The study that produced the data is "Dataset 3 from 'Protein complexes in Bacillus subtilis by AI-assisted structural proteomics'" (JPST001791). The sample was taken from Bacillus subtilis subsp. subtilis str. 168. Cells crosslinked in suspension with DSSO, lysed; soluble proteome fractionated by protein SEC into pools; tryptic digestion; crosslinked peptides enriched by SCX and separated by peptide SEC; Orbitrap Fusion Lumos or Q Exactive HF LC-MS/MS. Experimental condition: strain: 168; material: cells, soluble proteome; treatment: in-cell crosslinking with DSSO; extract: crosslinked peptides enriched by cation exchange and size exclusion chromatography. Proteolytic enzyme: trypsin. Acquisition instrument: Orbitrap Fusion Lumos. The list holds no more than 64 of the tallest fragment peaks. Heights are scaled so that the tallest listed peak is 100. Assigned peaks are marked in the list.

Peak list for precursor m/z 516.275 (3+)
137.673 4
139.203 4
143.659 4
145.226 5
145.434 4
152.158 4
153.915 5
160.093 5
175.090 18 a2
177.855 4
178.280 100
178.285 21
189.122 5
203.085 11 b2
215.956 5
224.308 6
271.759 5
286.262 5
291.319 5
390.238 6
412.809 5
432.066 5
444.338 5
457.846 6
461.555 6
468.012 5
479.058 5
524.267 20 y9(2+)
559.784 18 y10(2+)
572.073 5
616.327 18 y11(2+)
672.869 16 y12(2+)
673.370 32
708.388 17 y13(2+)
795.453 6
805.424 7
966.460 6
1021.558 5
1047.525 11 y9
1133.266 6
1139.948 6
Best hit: MALLAPFHFDASVK
Match probability: 0.90
Molecular formula: C73H111N17O18S | Bond coverage: 5 of 13 | From protein: Surfactin synthase subunit 1 (srfAA, P27206) | Position in protein: 645-658 | Taxon: Bacillus subtilis | Residues whose order the peaks leave open: P6-K14